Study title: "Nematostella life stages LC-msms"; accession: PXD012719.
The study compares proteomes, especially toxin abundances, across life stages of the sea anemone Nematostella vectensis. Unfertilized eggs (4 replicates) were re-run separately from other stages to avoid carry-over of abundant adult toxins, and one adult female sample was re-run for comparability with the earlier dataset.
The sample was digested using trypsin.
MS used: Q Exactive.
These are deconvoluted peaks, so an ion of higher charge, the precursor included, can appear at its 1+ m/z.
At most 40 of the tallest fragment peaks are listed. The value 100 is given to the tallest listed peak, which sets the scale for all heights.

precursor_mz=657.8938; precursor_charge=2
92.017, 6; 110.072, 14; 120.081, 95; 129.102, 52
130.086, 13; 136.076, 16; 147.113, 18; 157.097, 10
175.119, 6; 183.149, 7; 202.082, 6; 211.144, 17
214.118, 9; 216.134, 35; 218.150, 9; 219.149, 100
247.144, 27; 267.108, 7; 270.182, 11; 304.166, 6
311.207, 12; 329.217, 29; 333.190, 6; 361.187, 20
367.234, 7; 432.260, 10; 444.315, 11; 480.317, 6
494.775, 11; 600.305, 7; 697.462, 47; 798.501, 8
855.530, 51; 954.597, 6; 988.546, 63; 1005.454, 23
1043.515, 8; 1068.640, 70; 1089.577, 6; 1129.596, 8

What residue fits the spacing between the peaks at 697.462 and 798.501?
Measured gap 101.039 versus residue mass 101.048: a match to threonine (T).

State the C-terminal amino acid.
Lysine, symbol K.

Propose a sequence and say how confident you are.
FVGGVGTPGVLIAK
Reliability: 99%

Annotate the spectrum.
120.08 is Imm-F, 129.10 is y1-H2O, 130.09 is y1-NH3, 147.11 is y1, 157.10 is int(VG), 214.12 is int(VGG), 218.15 is y2, 219.15 is a2, 247.14 is b2, 270.18 is int(GVL), 304.17 is b3, 333.19 is a4, 361.19 is b4, 367.23 is int(PGVL), 444.32 is y4, 480.32 is int(PGVLI), 697.46 is y7, 798.50 is y8, 855.53 is y9, 954.60 is y10, 1068.64 is y12

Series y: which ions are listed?
y1, y2, y4, y7, y8, y9, y10 and y12.